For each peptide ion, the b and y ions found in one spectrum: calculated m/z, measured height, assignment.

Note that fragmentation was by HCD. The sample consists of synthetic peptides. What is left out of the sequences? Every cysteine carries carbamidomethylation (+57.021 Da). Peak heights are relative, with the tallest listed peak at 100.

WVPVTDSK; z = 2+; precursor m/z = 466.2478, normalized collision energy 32
1) 147.113: 3 [y_1]
2) 234.145: 27 [y_2]
3) 286.155: 12 [b_2]
4) 323.674: 24 [y_6 2+]
5) 349.172: 8 [y_3]
6) 450.219: 28 [y_4]
7) 549.288: 8 [y_5]
8) 646.341: 100 [y_6]
9) 745.409: 3 [y_7]

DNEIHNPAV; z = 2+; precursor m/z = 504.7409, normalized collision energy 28
1) 118.086: 23 [y_1]
2) 189.123: 22 [y_2]
3) 230.077: 18 [b_2]
4) 286.176: 22 [y_3]
5) 359.120: 10 [b_3]
6) 362.156: 16 [b_6 2+]
7) 390.206: 14 [y_7 2+]
8) 400.219: 39 [y_4]
9) 410.683: 7 [b_7 2+]
10) 446.201: 21 [b_8 2+]
11) 537.278: 25 [y_5]
12) 609.263: 8 [b_5]
13) 650.362: 49 [y_6]
14) 723.306: 100 [b_6]
15) 779.405: 100 [y_7]
16) 891.396: 29 [b_8]
17) 893.448: 13 [y_8]

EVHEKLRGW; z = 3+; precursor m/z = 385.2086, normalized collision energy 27
1) 205.097: 4 [y_1]
2) 229.118: 2 [b_2]
3) 262.119: 4 [y_2]
4) 266.156: 3 [y_4 2+]
5) 330.203: 8 [y_5 2+]
6) 366.177: 4 [b_3]
7) 394.724: 16 [y_6 2+]
8) 418.220: 22 [y_3]
9) 446.754: 1 [b_7 2+]
10) 463.254: 93 [y_7 2+]
11) 475.264: 100 [b_8 2+]
12) 512.788: 15 [y_8 2+]
13) 531.304: 30 [y_4]
14) 659.399: 10 [y_5]
15) 788.441: 10 [y_6]

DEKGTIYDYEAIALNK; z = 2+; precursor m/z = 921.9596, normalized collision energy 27
1) 147.113: 20 [y_1]
2) 245.077: 7 [b_2]
3) 261.156: 80 [y_2]
4) 373.172: 13 [b_3]
5) 374.240: 47 [y_3]
6) 430.193: 27 [b_4]
7) 445.277: 93 [y_4]
8) 531.241: 40 [b_5]
9) 558.361: 20 [y_5]
10) 629.398: 27 [y_6]
11) 643.283: 13 [b_11 2+]
12) 644.325: 53 [b_6]
13) 758.441: 13 [y_7]
14) 799.925: 73 [y_14 2+]
15) 807.388: 20 [b_7]
16) 864.446: 47 [y_15 2+]
17) 921.504: 40 [y_8]
18) 1036.531: 40 [y_9]
19) 1085.479: 7 [b_9]
20) 1199.594: 100 [y_10]
21) 1214.521: 7 [b_10]
22) 1285.558: 20 [b_11]
23) 1312.678: 33 [y_11]
24) 1398.642: 20 [b_12]
25) 1413.726: 20 [y_12]
26) 1469.679: 20 [b_13]
27) 1470.747: 73 [y_13]
28) 1582.764: 13 [b_14]

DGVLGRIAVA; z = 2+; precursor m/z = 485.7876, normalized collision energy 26
1) 173.056: 6 [b_2]
2) 189.123: 18 [y_2]
3) 260.160: 1 [y_3]
4) 272.124: 43 [b_3]
5) 299.669: 2 [b_6 2+]
6) 350.229: 4 [y_7 2+]
7) 356.211: 6 [b_7 2+]
8) 385.208: 9 [b_4]
9) 391.730: 27 [b_8 2+]
10) 399.763: 3 [y_8 2+]
11) 441.264: 4 [b_9 2+]
12) 529.346: 3 [y_5]
13) 586.367: 86 [y_6]
14) 598.331: 7 [b_6]
15) 699.451: 100 [y_7]
16) 711.415: 11 [b_7]
17) 782.452: 70 [b_8]
18) 798.520: 6 [y_8]
19) 855.541: 2 [y_9]
20) 881.520: 10 [b_9]

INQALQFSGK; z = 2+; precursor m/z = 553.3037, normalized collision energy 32
1) 147.113: 6 [y_1]
2) 204.134: 19 [y_2]
3) 228.134: 47 [b_2]
4) 291.166: 38 [y_3]
5) 340.192: 1 [y_6 2+]
6) 356.193: 24 [b_3]
7) 427.230: 15 [b_4]
8) 438.235: 58 [y_4]
9) 439.740: 3 [y_8 2+]
10) 496.762: 5 [y_9 2+]
11) 540.314: 2 [b_5]
12) 566.293: 46 [y_5]
13) 679.377: 82 [y_6]
14) 750.414: 100 [y_7]
15) 878.473: 54 [y_8]
16) 992.516: 40 [y_9]

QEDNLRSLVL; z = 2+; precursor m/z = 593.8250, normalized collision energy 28
1) 132.102: 74 [y_1]
2) 231.170: 76 [y_2]
3) 258.108: 30 [b_2]
4) 373.135: 4 [b_3]
5) 378.685: 4 [b_6 2+]
6) 422.201: 19 [b_7 2+]
7) 478.743: 63 [b_8 2+]
8) 487.178: 4 [b_4]
9) 528.278: 48 [b_9 2+]
10) 587.388: 44 [y_5]
11) 600.262: 2 [b_5]
12) 700.472: 20 [y_6]
13) 756.363: 11 [b_6]
14) 814.515: 28 [y_7]
15) 843.396: 13 [b_7]
16) 929.541: 100 [y_8]
17) 956.480: 70 [b_8]
18) 1055.548: 26 [b_9]
19) 1058.584: 28 [y_9]

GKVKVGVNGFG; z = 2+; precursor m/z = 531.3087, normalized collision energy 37
1) 186.124: 100 [b_2]
2) 223.108: 69 [y_2]
3) 280.129: 7 [y_3]
4) 285.192: 55 [b_3]
5) 334.726: 3 [b_7 2+]
6) 391.748: 6 [b_8 2+]
7) 394.172: 4 [y_4]
8) 413.287: 22 [b_4]
9) 420.259: 16 [b_9 2+]
10) 493.793: 2 [b_10 2+]
11) 512.355: 24 [b_5]
12) 550.262: 3 [y_6]
13) 569.377: 23 [b_6]
14) 649.330: 5 [y_7]
15) 668.445: 29 [b_7]
16) 777.425: 28 [y_8]
17) 782.488: 16 [b_8]
18) 839.510: 82 [b_9]
19) 876.494: 26 [y_9]

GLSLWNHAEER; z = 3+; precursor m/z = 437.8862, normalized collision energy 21
1) 171.113: 14 [b_2]
2) 175.119: 2 [y_1]
3) 258.145: 4 [b_3]
4) 304.162: 4 [y_2]
5) 321.154: 2 [y_5 2+]
6) 378.175: 4 [y_6 2+]
7) 433.204: 1 [y_3]
8) 471.215: 27 [y_7 2+]
9) 504.241: 3 [y_4]
10) 527.757: 13 [y_8 2+]
11) 571.273: 100 [y_9 2+]
12) 641.300: 3 [y_5]
13) 755.343: 4 [y_6]
14) 941.422: 2 [y_7]

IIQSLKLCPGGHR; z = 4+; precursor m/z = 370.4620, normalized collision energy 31
1) 156.593: 1 [y_2 2+]
2) 175.119: 23 [y_1]
3) 185.103: 2 [y_3 2+]
4) 227.175: 4 [b_2]
5) 262.140: 28 [y_5 2+]
6) 312.178: 6 [y_2]
7) 342.156: 4 [y_6 2+]
8) 355.234: 1 [b_3]
9) 369.199: 18 [y_3]
10) 426.221: 33 [y_4]
11) 462.745: 20 [y_8 2+]
12) 519.287: 7 [y_9 2+]
13) 523.274: 100 [y_5]
14) 562.803: 17 [y_10 2+]
15) 626.833: 6 [y_11 2+]
16) 683.304: 36 [y_6]
17) 683.445: 1 [b_6]
18) 796.388: 35 [y_7]
19) 924.483: 8 [y_8]

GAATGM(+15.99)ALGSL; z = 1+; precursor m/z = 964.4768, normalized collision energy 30
1) 301.151: 25 [b_4]
2) 358.172: 37 [b_5]
3) 505.208: 90 [b_6]
4) 576.245: 100 [b_7]
5) 607.312: 60 [y_6]
6) 664.333: 37 [y_7]
7) 689.329: 71 [b_8]
8) 746.350: 25 [b_9]
9) 833.382: 25 [b_10]

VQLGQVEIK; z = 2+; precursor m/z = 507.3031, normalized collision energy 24
1) 147.113: 3 [y_1]
2) 228.134: 60 [b_2]
3) 260.197: 5 [y_2]
4) 341.218: 9 [b_3]
5) 389.239: 3 [y_3]
6) 457.769: 10 [y_8 2+]
7) 488.308: 3 [y_4]
8) 616.366: 2 [y_5]
9) 673.388: 34 [y_6]
10) 754.409: 1 [b_7]
11) 786.472: 100 [y_7]
12) 867.493: 1 [b_8]
13) 914.531: 4 [y_8]

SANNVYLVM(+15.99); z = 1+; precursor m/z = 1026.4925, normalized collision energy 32
1) 159.076: 7 [b_2]
2) 166.053: 52 [y_1]
3) 265.122: 87 [y_2]
4) 273.119: 13 [b_3]
5) 378.206: 15 [y_3]
6) 387.162: 69 [b_4]
7) 486.231: 100 [b_5]
8) 541.269: 21 [y_4]
9) 649.294: 21 [b_6]
10) 762.378: 12 [b_7]
11) 861.446: 3 [b_8]